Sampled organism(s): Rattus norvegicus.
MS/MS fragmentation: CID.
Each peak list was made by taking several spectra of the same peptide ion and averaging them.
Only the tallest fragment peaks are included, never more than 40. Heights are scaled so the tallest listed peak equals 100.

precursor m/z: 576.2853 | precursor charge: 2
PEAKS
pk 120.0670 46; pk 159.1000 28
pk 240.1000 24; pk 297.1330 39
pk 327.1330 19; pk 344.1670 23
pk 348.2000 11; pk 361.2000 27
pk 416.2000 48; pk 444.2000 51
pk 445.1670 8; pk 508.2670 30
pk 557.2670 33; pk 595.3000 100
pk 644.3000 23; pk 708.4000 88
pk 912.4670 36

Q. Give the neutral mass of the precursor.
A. The value is 1150.556 Da, the product of (m/z − 1.00728) and 2.

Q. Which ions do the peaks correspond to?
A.
b_2: 240.1000
y_2-NH3: 344.1670
y_2: 361.2000
a_4: 416.2000
b_4: 444.2000
y_3: 508.2670
b_5: 557.2670
y_4: 595.3000
b_6: 644.3000
y_5: 708.4000
y_7: 912.4670

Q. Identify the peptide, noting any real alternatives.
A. E[-18.0106]QGFLSFWR, 99%

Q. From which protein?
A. ADP/ATP translocase 1 (Slc25a4, Q05962), residues 64 to 72.

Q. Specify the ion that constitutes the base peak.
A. The identity of the m/z 595.3000 peak is y_4: the last 4 residues (SFWR), charge 1+.

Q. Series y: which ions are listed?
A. y2, y3, y4, y5 and y7.

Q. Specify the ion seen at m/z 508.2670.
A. The signal at m/z 508.2670 is annotated y_3: the last 3 residues (FWR), charge 1+.